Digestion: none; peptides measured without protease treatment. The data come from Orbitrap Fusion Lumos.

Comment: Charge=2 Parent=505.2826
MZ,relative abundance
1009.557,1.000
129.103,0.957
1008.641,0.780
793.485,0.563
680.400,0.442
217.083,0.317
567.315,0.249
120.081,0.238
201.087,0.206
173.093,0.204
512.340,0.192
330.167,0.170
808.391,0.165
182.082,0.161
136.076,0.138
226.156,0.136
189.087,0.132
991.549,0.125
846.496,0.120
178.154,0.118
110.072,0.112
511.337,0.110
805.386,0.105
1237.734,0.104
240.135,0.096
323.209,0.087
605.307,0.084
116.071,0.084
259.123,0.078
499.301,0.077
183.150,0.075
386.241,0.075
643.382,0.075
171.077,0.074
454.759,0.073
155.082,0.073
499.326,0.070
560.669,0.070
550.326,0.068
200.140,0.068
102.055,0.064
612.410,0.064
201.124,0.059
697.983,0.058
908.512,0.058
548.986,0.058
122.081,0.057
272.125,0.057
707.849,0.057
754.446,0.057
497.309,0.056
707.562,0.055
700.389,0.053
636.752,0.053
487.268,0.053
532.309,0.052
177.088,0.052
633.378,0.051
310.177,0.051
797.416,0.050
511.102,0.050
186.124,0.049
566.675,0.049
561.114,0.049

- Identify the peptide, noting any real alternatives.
  TDILKEKY
Confidence: almost certain
Competing matches: -

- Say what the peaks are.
  - imm. E, 102.055
- imm. Y, 136.076
- y1+, 182.082
- a2+, 189.087
- b2+, 217.083
- y2+, 310.177
- b3+, 330.167
- int. KEK, 386.241
- y7++, 454.759
- int. LKEK, 499.326
- y4+, 567.315
- y5+, 680.400
- b6+, 700.389
- y6+, 793.485
- y7+, 908.512
- precursor+, 1009.557

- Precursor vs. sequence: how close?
  With a calculated m/z of 505.2819, the error comes to +1.5 ppm.

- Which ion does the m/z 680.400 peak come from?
  At m/z 680.400 the ion is y5+, which denotes the last 5 residues (LKEKY), charge 1+.